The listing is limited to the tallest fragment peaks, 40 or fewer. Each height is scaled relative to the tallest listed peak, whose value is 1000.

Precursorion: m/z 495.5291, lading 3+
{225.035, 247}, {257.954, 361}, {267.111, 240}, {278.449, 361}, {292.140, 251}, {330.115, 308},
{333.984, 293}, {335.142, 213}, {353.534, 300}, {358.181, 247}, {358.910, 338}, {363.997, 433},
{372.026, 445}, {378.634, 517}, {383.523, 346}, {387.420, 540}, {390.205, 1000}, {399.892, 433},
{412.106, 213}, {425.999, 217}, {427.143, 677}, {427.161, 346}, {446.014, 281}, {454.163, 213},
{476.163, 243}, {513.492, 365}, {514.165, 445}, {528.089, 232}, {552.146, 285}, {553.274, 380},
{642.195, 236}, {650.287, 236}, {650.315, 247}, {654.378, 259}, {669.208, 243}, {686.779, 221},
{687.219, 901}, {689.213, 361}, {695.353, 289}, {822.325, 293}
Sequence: EHC(+57.02)MEMNYGASR - 0.90
PTMs: carbamidomethylation on C3; Formula: C58H89N19O21S3; Calculated mass: 1483.5643 Da; Error: +0.8 ppm; Explained intensity: 26%; Order not shown by the fragments: E1-H2, M4-E5, M6-N7, G9-R12
Fragment assignments: 267.111 (b2), 390.205 (y4), 427.143 (b3), 553.274 (y5), 650.287 (y6-NH3), 669.208 (b5-H2O), 687.219 (b5)

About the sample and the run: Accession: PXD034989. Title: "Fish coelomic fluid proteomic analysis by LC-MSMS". The protease here was trypsin. MS instrument: timsTOF Pro.